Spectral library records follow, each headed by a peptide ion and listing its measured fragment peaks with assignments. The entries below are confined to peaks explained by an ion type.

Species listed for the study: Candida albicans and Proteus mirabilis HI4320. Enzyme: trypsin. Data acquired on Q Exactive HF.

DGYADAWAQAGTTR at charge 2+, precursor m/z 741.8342
136.076 100 imm(Y)
158.093 2 y1-17
159.077 1 internal GT
159.092 10 imm(W)
173.055 2 b2
175.119 9 y1
187.071 3 internal AD
193.097 4 internal GY-28
200.102 2 internal AQ
207.113 2 internal YA-28
221.092 3 internal GY
235.108 2 internal YA
258.123 3 internal AW
259.140 3 y2-17
276.166 3 y2
292.129 2 internal GYA
308.125 3 a3
318.110 3 b3-18
336.119 13 b3
350.135 4 internal YAD
373.150 3 internal DAW
377.216 2 y3
379.163 1 a4
386.181 2 internal WAQ
389.146 2 b4-18
407.155 4 b4
417.211 2 y4-17
434.236 10 y4
444.187 2 internal ADAW
488.244 2 y5-17
494.189 1 a5
504.173 3 b5-18
505.273 11 y5
522.183 2 b5
593.222 2 b6
615.319 2 y6-18
616.310 4 y6-17
633.332 14 y6
687.347 2 y7-17
704.369 38 y7
873.421 2 y8-17
890.448 28 y8
961.486 18 y9
1076.512 17 y10
1147.549 11 y11
Posterior probability: 0.99

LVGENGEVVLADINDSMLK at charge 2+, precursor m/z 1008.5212
129.102 63 y1-18
130.086 25 y1-17
147.112 63 y1
157.096 22 internal VG
185.165 100 a2
187.070 37 internal GE
213.159 62 b2
228.134 23 internal IN
244.091 16 internal EN
260.195 28 y2
270.180 27 b3
286.139 40 internal VGE
300.155 25 internal LAD
301.113 57 internal GEN
391.237 32 y3
399.220 38 b4
478.267 52 y4
707.333 38 y6
798.397 16 b8
820.418 42 y7
935.443 26 y8
1006.477 40 y9
1119.564 47 y10
1218.622 51 y11
1317.683 30 y12
Posterior probability: 0.99